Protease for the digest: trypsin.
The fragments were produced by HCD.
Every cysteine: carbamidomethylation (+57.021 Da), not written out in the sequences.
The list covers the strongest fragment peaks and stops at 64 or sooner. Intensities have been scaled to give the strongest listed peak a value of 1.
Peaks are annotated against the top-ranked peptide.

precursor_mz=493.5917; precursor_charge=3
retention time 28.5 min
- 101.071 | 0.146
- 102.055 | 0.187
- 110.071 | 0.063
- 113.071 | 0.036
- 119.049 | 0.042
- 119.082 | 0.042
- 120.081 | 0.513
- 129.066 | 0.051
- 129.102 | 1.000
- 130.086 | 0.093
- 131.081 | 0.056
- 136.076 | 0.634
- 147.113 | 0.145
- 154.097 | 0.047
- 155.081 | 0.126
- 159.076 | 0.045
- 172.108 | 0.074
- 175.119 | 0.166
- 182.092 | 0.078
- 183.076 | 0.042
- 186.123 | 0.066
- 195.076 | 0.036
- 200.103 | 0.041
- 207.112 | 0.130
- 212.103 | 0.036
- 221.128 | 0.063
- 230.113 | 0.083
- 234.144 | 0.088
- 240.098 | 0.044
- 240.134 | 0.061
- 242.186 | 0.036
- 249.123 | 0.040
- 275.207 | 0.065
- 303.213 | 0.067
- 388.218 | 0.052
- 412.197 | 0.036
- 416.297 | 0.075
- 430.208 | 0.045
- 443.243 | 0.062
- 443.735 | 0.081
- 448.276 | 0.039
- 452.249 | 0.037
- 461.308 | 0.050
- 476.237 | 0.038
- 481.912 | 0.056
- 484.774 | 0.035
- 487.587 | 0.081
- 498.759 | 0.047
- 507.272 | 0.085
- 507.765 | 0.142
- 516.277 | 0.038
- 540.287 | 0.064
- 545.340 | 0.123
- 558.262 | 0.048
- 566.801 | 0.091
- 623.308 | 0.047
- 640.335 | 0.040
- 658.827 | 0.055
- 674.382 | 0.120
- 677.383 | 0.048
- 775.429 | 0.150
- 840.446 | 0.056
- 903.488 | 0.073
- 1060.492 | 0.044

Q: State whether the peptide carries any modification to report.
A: No, none to report.

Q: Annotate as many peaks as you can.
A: {"y1 +R": 175.119, "y2 +K": 303.213, "y3 +L": 416.297, "y4 +E": 545.340, "y5 +E": 674.382, "y6 +T": 775.429, "y6^2+": 388.218, "y7 +Q": 903.488, "y7^2+": 452.249, "y8^2+ +Q": 516.277, "y9^2+ +T": 566.801, "y10^2+ +F": 640.335, "b2 +QA": 200.103, "y7-H2O^2+": 443.243, "y7-NH3^2+": 443.735, "y8-H2O^2+": 507.272, "y8-NH3^2+": 507.765, "b2-H2O": 182.092, "b2-NH3": 183.076, "b4-H2O": 430.208, "b5-H2O": 558.262, "a1": 101.071, "a2": 172.108, "prec-H2O^3+": 487.587, "imm. E": 102.055, "imm. F": 120.081}

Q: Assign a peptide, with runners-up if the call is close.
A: QAFTQQTEELKR 99%

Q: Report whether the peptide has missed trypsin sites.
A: 1 missed, following K11.

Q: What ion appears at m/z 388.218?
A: You are looking at y6^2+ at m/z 388.218, which corresponds to the last 6 residues (TEELKR), charge 2+.